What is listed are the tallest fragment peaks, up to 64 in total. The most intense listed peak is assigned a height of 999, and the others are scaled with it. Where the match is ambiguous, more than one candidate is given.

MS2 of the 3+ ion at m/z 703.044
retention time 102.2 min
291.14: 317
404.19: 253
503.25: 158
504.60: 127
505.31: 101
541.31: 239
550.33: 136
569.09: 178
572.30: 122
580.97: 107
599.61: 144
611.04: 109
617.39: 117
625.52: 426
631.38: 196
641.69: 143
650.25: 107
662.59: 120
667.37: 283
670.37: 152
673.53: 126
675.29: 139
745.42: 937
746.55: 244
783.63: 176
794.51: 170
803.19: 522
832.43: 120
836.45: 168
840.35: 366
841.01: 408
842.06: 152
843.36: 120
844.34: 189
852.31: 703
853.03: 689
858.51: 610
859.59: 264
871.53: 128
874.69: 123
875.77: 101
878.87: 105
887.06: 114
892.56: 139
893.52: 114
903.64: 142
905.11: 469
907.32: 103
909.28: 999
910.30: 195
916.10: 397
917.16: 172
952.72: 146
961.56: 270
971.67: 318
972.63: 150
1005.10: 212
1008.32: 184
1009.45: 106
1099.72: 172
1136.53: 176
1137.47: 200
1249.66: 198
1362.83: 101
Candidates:
#1 LYENFGGQVQLLNQVISGK (99%)
Modifications: none | Calculated monoisotopic mass: 2106.1110 Da | Bonds covered: 12 of 18 | Source protein: Oligopeptide transport system permease protein (oppF, Q600F7) | Location: 57-75 | Taxon: Mesomycoplasma hyopneumoniae
Ion assignments:
y3: 291.14
y4: 404.19
y6: 631.38
y7: 745.42
y8: 858.51
y9: 971.67
y10: 1099.72
y10++: 550.33
y15++: 794.51
y17++: 916.10
b5: 667.37
b10: 1136.53
b10++: 569.09
b11: 1249.66
b11++: 625.52
b12: 1362.83
b14++: 803.19
b15++: 852.31
b17++: 952.72
b5-NH3: 650.25
y5 or b4-NH3: 503.25
b16++ or b8: 909.28
y7 iso1: 746.55
y8 iso1: 859.59
y9 iso1: 972.63

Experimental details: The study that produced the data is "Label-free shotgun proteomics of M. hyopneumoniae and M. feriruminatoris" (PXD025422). The study covers Mesomycoplasma hyopneumoniae 232 and Mycoplasma feriruminatoris. Whole-proteome label-free shotgun comparison of a slow-growing mycoplasma (M. hyopneumoniae) and a fast-growing one (M. feriruminatoris) to study proteome features linked to growth rate. Cells of each species were grown in their own medium, lysed with urea or SDS buffer, with two biological replicates per condition and species. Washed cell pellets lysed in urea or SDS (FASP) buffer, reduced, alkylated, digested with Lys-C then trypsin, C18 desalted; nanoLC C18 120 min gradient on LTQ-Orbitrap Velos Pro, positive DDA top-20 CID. The sample: strain: 232; material: cells; medium: Hayflick medium without glucose with 0.5% sodium pyruvate; time: 48 h growth. Enzymatic digestion was performed using trypsin. The mass spectrometer used was LTQ Orbitrap Velos, with CID as the fragmentation method. The fragment scans are low resolution (about ±0.5 m/z).